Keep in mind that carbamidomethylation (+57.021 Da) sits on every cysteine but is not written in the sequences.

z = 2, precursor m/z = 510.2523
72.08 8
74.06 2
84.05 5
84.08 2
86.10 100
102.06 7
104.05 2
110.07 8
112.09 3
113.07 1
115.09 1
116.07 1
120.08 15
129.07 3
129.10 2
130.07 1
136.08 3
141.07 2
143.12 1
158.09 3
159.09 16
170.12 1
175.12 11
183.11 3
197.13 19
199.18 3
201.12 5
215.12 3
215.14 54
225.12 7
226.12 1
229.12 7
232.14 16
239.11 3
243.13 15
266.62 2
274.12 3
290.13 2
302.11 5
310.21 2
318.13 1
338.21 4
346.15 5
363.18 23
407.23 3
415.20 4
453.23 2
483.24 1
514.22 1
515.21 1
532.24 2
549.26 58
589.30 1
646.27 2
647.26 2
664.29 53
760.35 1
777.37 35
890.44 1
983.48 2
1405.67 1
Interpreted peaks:
* 84.05 = imm E-H2O
* 86.10 = imm L/I
* 102.06 = a1
* 104.05 = imm M
* 112.09 = imm R-NH3
* 158.09 = y1-NH3
* 159.09 = imm W
* 175.12 = y1
* 201.12 = LD-CO internal
* 215.12 = y2-NH3
* 215.14 = a2
* 225.12 = b2-H2O
* 229.12 = LD internal
* 232.14 = y2
* 243.13 = b2
* 266.62 = y4-NH3++
* 274.12 = DW-CO internal
* 290.13 = WM-CO internal
* 302.11 = DW internal
* 318.13 = WM internal
* 338.21 = b3-H2O
* 346.15 = y3-NH3
* 363.18 = y3
* 415.20 = LDW internal
* 453.23 = b4-H2O
* 532.24 = y4-NH3
* 549.26 = y4
* 647.26 = y5-NH3
* 664.29 = y5
* 760.35 = y6-NH3
* 777.37 = y6
Sequences that fit:
  ELLDWMGR: secure, 99%
Modified residues: none | Intensity explained: 83% | From protein: ATP synthase subunit alpha (atpA, A0ABY3Z0A8) | Measured neutral mass: 1018.490 Da | Residues the ladder does not order: E1-L2

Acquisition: Material from Streptomyces rimosus subsp. rimosus was analysed. The digesting enzyme was trypsin. Note that the instrument was Q Exactive HF. Fragments with a clear isotope pattern were recalculated as singly charged ions.